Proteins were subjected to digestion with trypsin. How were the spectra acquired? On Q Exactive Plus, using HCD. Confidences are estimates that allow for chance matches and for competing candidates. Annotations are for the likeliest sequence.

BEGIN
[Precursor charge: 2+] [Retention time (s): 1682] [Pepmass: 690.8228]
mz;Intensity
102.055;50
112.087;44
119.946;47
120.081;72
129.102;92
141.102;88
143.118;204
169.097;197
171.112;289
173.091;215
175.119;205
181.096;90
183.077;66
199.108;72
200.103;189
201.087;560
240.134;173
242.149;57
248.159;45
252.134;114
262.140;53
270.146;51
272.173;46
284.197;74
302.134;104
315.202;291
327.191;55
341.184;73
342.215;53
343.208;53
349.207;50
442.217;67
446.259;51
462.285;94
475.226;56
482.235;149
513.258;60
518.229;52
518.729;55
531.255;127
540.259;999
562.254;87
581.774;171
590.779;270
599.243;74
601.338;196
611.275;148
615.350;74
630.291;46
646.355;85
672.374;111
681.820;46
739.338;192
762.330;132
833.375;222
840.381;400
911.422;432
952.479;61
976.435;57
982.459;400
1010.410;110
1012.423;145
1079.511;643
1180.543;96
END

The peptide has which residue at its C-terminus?
R, that is, arginine.

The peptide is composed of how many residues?
13 residues in total.

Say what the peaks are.
* 175.12 = y1
* 482.24 = y4
* 611.28 = y5
* 739.34 = y6
* 840.38 = y7
* 911.42 = y8
* 982.46 = y9
* 1079.51 = y10
* 540.26 = y10++
* 590.78 = y11++
* 201.09 = b2
* 302.13 = b3
* 531.26 = y10-H2O++
* 581.77 = y11-H2O++
* 183.08 = b2-H2O
* 173.09 = a2
* 681.82 = precursor-H2O++
* 141.10 = int. PA-CO
* 169.10 = int. PA
* 171.11 = int. TP-CO
* 181.10 = int. TP-H2O
* 199.11 = int. TP
* 240.13 = int. PAA
* 252.13 = int. TPA-H2O
* 270.15 = int. TPA
* 341.18 = int. TPAA
* 102.06 = Imm-E
* 112.09 = Imm-R-NH3

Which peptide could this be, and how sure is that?
  AETPAATQEGSYR, 0.99

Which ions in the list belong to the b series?
b2 and b3.

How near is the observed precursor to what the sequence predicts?
Referenced to the computed m/z of 690.8231, the error is -0.5 ppm.

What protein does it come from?
Uncharacterized protein (AXG93_949s1020, A0A176W0B5), residues 116 to 128 (shared; other genes: 1).

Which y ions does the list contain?
y1, y4, y5, y6, y7, y8, y9, y10 and y11.